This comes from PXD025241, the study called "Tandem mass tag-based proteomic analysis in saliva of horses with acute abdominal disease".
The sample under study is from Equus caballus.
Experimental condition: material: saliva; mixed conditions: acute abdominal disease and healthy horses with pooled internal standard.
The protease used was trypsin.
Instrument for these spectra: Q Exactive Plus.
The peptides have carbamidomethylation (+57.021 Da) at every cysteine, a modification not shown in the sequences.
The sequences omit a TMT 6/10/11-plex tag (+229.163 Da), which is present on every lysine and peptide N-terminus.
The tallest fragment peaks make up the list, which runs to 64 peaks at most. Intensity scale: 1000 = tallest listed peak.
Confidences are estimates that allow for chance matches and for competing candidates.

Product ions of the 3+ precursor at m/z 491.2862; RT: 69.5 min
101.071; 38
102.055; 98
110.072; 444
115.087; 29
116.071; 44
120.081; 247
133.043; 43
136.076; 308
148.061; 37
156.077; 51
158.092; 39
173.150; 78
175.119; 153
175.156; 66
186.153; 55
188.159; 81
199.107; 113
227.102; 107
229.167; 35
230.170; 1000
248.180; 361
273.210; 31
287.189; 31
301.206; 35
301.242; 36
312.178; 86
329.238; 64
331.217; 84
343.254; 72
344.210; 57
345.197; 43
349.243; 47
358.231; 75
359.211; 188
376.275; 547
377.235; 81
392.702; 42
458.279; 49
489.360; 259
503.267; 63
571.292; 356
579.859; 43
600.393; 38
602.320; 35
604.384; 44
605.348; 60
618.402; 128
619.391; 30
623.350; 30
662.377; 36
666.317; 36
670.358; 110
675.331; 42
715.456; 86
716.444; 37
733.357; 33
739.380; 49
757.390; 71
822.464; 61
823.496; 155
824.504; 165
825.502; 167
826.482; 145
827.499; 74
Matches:
1. EPDVSPELK: weak, 50%
2. EPDVSPEIK: weak, 50%
Peak assignments, assuming the first: cleaved tag = 230.170, y1 = 376.275, b3 = 571.292, y2 = 489.360, b1 = 359.211, y3 = 618.402, b4 = 670.358, Imm-E = 102.055, y4 = 715.456, a1 = 331.217, y4++ = 358.231, b5 = 757.390, b5-H2O = 739.380, y3-H2O = 600.393